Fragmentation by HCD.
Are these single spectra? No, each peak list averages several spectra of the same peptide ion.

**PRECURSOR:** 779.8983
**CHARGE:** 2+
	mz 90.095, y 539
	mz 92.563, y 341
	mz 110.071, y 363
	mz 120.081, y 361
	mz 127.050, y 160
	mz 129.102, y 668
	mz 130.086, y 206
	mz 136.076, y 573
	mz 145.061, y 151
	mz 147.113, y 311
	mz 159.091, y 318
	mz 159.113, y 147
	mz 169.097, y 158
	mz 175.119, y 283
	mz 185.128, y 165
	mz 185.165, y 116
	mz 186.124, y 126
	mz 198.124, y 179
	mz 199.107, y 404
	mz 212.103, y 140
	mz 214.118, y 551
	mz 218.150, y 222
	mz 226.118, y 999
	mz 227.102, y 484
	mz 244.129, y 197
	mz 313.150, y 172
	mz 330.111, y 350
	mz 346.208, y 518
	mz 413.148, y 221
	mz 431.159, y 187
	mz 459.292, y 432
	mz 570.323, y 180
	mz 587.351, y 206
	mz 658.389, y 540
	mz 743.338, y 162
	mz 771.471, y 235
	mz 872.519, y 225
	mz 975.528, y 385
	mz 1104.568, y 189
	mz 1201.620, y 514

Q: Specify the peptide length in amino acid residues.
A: 16 amino acid residues.

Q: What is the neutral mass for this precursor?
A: It comes to 1557.782 Da, via (m/z − 1.00728) × 2.

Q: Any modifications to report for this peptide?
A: No, none.

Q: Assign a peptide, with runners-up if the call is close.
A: GSVNPECTLAQLGAAK
P(correct): 99%

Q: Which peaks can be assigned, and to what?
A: [(147.113, "y1"), (218.150, "y2"), (346.208, "y4"), (459.292, "y5"), (587.351, "y6"), (658.389, "y7"), (771.471, "y8"), (872.519, "y9"), (975.528, "y10"), (1104.568, "y11"), (1201.620, "y12"), (145.061, "b2"), (244.129, "b3"), (129.102, "y1-H2O"), (130.086, "y1-NH3"), (570.323, "y6-NH3"), (127.050, "b2-H2O"), (226.118, "b3-H2O"), (185.128, "LA internal"), (186.124, "VN-CO internal"), (199.107, "PE-CO internal"), (212.103, "NP internal"), (214.118, "VN internal"), (227.102, "PE internal"), (330.111, "PEC internal"), (431.159, "PECT internal")]

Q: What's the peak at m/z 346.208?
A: That peak, m/z 346.208, is y4: the last 4 residues (GAAK), charge 1+.

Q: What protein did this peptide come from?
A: Isocitrate lyase (aceA, P0A9G6), residues 37 to 52.

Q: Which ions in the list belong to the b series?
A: b2 and b3.